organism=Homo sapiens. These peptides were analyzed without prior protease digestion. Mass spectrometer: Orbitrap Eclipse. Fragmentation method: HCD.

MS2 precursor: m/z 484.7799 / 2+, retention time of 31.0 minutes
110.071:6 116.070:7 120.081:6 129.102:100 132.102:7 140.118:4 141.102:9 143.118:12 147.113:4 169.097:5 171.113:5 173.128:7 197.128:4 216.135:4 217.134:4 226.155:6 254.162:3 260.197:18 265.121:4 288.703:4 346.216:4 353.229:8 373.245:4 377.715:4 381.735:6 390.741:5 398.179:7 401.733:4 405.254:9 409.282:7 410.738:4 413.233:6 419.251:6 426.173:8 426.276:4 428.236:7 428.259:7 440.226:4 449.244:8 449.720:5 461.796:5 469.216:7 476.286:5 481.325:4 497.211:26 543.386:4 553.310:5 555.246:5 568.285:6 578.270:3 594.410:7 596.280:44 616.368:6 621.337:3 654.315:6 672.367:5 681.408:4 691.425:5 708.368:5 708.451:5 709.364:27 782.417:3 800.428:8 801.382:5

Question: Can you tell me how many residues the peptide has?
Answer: A total of 9 residues.

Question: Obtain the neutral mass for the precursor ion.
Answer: 967.545 Da, found by subtracting 1.00728 from the m/z and multiplying the difference by 2.

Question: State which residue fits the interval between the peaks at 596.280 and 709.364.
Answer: Here the gap is 113.084, a match for leucine or isoleucine (L/I) with its residue mass of 113.084.

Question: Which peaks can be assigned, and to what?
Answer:
132.10	y1
260.20	y2
543.39	y5
426.17	b4
497.21	b5
596.28	b6
709.36	b7
578.27	b6-H2O
398.18	a4
469.22	a5
568.29	a6
110.07	immonium H

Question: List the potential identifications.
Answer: SSNHAVLKL
Confidence in the match: 99%

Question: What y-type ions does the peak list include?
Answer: y1, y2 and y5.